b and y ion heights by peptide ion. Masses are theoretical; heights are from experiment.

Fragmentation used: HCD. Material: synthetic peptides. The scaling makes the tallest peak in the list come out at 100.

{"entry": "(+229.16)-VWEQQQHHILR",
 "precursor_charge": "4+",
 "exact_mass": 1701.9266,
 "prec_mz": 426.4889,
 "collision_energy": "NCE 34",
 "mass": [175.119,269.677,288.203,329.239,338.206,401.287,402.235,466.265,515.318,530.294,538.346,594.815,644.361,675.405,772.419,803.464,931.522],
 "I": [35,14,31,100,27,39,3,4,68,3,59,4,23,22,3,6,1],
 "ion": ["y1","y4(2+)","y2","b1","y5(2+)","y3","y6(2+)","y7(2+)","b2","y8(2+)","y4","y9(2+)","b3","y5","b4","y6","y7"]}

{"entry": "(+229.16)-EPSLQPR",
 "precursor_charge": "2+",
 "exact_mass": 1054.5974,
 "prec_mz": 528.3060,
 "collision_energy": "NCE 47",
 "mass": [175.119,272.172,359.213,400.230,456.266,513.314,543.298,600.346,656.382,697.399,784.440],
 "I": [32,51,100,7,12,7,71,6,20,58,6],
 "ion": ["y1","y2","b1","y3","b2","y4","b3","y5","b4","y6","b5"]}

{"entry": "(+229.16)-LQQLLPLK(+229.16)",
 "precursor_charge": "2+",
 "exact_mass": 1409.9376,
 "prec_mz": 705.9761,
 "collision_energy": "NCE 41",
 "mass": [343.254,376.276,471.313,489.360,586.413,599.371,699.497,712.456,812.581,825.540,940.639,1035.676,1068.698],
 "I": [36,47,36,8,100,66,22,59,7,34,3,2,3],
 "ion": ["b1","y1","b2","y2","y3","b3","y4","b4","y5","b5","y6","b7","y7"]}

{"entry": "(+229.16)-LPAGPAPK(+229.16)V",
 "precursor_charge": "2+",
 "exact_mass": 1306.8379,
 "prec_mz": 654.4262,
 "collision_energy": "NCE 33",
 "mass": [343.254,370.747,399.258,440.307,483.303,511.344,568.366,572.397,595.887,643.434,736.456,740.487,797.508,868.545,965.598],
 "I": [100,1,3,3,27,6,7,31,7,2,8,13,14,4,82],
 "ion": ["b1","y5(2+)","y6(2+)","b2","y8(2+)","b3","b4","y3","b8(2+)","y4","b6","y5","y6","y7","y8"]}

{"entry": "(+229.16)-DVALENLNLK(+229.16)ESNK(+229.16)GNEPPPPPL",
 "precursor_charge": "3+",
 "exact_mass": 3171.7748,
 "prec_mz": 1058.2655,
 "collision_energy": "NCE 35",
 "mass": [229.155,326.207,345.197,423.260,444.266,515.303,520.313,617.366,628.387,757.429,784.974,849.496,871.472,893.012,984.556,1098.599,1128.662,1214.194,1278.715,1327.242,1375.768],
 "I": [44,100,69,81,17,28,56,28,17,14,14,8,17,6,8,8,6,19,28,14,6],
 "ion": ["y2","y3","b1","y4","b2","b3","y5","y6","b4","b5","b10(2+)","b11(2+)","b6","b12(2+)","b7","b8","b14(2+)","b16(2+)","b17(2+)","b18(2+)","b19(2+)"]}

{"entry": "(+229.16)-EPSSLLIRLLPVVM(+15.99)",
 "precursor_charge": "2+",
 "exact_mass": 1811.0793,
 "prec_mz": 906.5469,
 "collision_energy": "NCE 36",
 "mass": [166.053,265.122,359.213,461.243,543.298,563.345,619.887,630.330,676.429,724.956,743.414,774.490,824.024,856.498,1356.828,1453.881],
 "I": [7,9,100,8,4,10,7,5,13,6,10,21,12,14,4,3],
 "ion": ["y1","y2","b1","y4","b3","b8(2+)","b9(2+)","b4","b10(2+)","b11(2+)","b5","b12(2+)","b13(2+)","b6","y12","y13"]}

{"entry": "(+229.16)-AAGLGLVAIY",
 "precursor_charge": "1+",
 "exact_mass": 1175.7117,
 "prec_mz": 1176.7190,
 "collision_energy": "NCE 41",
 "mass": [301.207,372.244,429.266,542.350,599.371,712.456,811.524,882.561],
 "I": [32,28,56,38,100,36,11,3],
 "ion": ["b1","b2","b3","b4","b5","b6","b7","b8"]}

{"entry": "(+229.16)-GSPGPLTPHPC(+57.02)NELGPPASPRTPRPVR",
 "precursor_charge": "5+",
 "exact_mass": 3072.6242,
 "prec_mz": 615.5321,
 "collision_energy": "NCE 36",
 "mass": [175.119,287.192,312.701,371.240,374.224,411.911,444.262,463.269,489.801,500.963,528.298,533.317,537.301,568.836,585.827,617.362,624.394,625.351,635.336,665.889,667.686,694.399,713.373,722.864,725.442,738.435,750.942,779.406,787.385,815.463,839.482,843.927,872.484,952.500,1001.026,1073.594],
 "I": [24,6,1,10,36,9,12,11,2,2,100,2,9,4,2,31,3,4,6,13,11,30,2,9,2,23,11,2,18,4,33,3,10,7,12,15],
 "ion": ["y1","b1","y5(2+)","y3","b2","y11(3+)","y12(3+)","y13(3+)","y8(2+)","y14(3+)","b4","y9(2+)","b9(2+)","y10(2+)","b10(2+)","y11(2+)","y5","b5","y17(3+)","y12(2+)","y18(3+)","y13(2+)","y19(3+)","b12(2+)","y6","b6","y14(2+)","y21(3+)","b13(2+)","y15(2+)","b7","b14(2+)","y16(2+)","y17(2+)","y18(2+)","b9"]}

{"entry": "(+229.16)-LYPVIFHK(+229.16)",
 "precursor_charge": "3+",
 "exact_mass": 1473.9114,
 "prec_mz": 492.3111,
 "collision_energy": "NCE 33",
 "mass": [257.171,330.705,343.254,376.276,387.247,485.308,506.318,513.335,550.329,566.839,603.370,660.403,702.439,773.487,815.523,872.556,962.591,969.608],
 "I": [84,42,13,83,10,6,98,98,1,2,7,65,100,15,51,1,14,1],
 "ion": ["y2(2+)","y3(2+)","b1","y1","y4(2+)","y6(2+)","b2","y2","b7(2+)","y7(2+)","b3","y3","b4","y4","b5","y5","b6","y6"]}

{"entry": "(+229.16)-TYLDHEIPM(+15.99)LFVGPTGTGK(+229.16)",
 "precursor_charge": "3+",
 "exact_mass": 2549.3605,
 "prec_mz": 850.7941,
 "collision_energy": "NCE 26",
 "mass": [331.218,376.276,395.237,423.748,430.229,433.297,494.281,494.750,534.345,551.293,591.366,599.819,607.365,673.337,692.414,722.392,725.402,729.879,789.467,803.413,846.488,852.947,859.451,881.458,945.557,988.494,1092.625,1101.578,1205.709,1345.666,1449.797],
 "I": [2,12,8,4,19,15,3,55,9,28,20,9,4,34,9,35,9,22,49,11,100,4,14,2,35,54,15,65,6,1,4],
 "ion": ["b1","y1","y6(2+)","y7(2+)","b5(2+)","y2","b2","b6(2+)","y3","b7(2+)","y4","b8(2+)","b3","b9(2+)","y5","b4","y12(2+)","b10(2+)","y6","b11(2+)","y7","b12(2+)","b5","b13(2+)","y8","b6","y9","b7","y10","b9","y12"]}

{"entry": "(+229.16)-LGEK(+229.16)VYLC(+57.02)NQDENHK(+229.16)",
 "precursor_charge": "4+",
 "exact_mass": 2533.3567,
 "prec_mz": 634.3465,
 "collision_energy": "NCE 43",
 "mass": [257.171,314.192,343.254,376.276,378.714,400.276,443.792,493.326,513.335,529.318,550.270,574.858,627.378,631.400,711.415,756.420,768.436,832.466,871.447,886.576,889.979,954.500,985.645,1148.708],
 "I": [41,7,13,100,2,6,48,73,30,11,2,76,10,26,7,5,8,2,5,2,6,1,2,2],
 "ion": ["y2(2+)","y3(2+)","b1","y1","y4(2+)","b2","b4(2+)","b5(2+)","y2","b3","y11(3+)","b6(2+)","y3","b7(2+)","b8(2+)","y4","b9(2+)","b10(2+)","y5","b4","b11(2+)","b12(2+)","b5","b6"]}

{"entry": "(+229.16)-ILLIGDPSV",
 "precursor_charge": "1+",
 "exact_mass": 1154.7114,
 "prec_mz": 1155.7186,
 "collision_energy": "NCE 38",
 "mass": [205.118,302.171,343.254,456.338,569.422,682.506,739.528,854.555],
 "I": [2,9,71,100,72,13,6,20],
 "ion": ["y2","y3","b1","b2","b3","b4","b5","b6"]}

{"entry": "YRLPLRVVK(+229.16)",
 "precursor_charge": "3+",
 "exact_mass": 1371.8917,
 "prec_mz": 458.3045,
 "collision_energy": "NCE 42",
 "mass": [320.172,365.760,376.276,400.250,422.303,433.256,449.785,470.829,475.344,499.319,527.371,574.413,643.393],
 "I": [39,5,100,21,4,43,5,49,55,4,30,22,14],
 "ion": ["b2","y4(2+)","y1","b6(2+)","y5(2+)","b3","b7(2+)","y6(2+)","y2","b8(2+)","y7(2+)","y3","b5"]}

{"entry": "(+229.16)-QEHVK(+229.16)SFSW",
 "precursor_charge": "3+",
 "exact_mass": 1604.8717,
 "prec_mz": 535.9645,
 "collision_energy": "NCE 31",
 "mass": [120.081,205.097,292.129,312.669,362.203,487.271,540.832,584.348,624.330,657.882,701.398,883.488,982.556],
 "I": [10,70,60,100,20,50,80,30,90,50,60,70,20],
 "ion": ["immonium F","y1","y2","b3(2+)","b4(2+)","b2","b5(2+)","b6(2+)","b3","b7(2+)","b8(2+)","y5","y6"]}